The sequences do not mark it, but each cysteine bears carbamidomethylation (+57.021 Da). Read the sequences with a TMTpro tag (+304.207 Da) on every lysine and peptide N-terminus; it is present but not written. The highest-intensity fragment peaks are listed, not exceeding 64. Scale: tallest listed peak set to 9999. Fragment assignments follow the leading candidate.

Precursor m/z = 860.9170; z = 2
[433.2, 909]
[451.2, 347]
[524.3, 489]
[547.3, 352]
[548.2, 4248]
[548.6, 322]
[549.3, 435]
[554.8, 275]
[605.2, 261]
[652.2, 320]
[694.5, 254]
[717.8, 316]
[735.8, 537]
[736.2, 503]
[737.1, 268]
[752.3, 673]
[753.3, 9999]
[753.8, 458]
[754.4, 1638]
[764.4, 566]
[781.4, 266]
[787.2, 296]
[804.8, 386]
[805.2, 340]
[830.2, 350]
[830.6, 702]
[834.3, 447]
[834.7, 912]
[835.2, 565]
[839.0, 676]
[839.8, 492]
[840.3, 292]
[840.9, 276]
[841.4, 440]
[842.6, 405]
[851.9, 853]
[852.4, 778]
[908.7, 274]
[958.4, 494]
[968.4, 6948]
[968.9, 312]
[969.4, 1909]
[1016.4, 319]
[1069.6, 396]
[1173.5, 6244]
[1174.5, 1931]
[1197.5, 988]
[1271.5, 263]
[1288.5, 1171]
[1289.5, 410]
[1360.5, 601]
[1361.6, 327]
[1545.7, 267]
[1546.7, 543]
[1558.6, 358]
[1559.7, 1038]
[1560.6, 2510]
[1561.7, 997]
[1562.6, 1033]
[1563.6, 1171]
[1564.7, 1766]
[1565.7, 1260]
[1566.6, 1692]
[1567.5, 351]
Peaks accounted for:
  524.3 y3 +YWR
  652.2 y5 +GA
  753.3 y6 +T
  969.4 y8 +TD
  1173.5 y10 +GF
  1288.5 y11 +D
  433.2 b1 +Q
  548.2 b2 +D
  605.2 b3 +G
  752.3 b4 +F
  968.4 b6 +TD
  1069.6 b7 +T
  1197.5 b9 +GA
  1360.5 b10 +Y
  1546.7 b11 +W
  736.2 y6-NH3
  1271.5 y11-NH3
  851.9 p-H2O(2+)
  737.1 y6-NH3 M+1
  1174.5 y10 M+1
  1289.5 y11 M+1
  1361.6 b10 M+1
Shortlist:
- QDGFTDTGAYWR (very high, 99%)
Modified residues: only the fixed ones; Chemical formula: C71[13C]7H110N18[15N]2O24; Theoretical neutral mass: 1719.8177 Da; Mass error: +1.0 ppm; Matched intensity: 60%; Cleavages seen: 9 of 11; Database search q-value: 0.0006; Precursor neutral mass: 1719.819 Da; Order taken from the database: T5-D6, G8-A9

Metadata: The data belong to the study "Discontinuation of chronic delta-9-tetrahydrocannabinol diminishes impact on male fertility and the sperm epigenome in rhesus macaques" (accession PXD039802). Biological source: Macaca mulatta. Sample details: run type: fraction series; material: seminal fluid; mixed conditions: pre-THC, moderate THC, heavy THC and post-discontinuation samples plus pooled reference. Digestion: trypsin. For these measurements the instrument was Orbitrap Fusion. Low-resolution MS/MS; allow 0.5 m/z on fragment masses.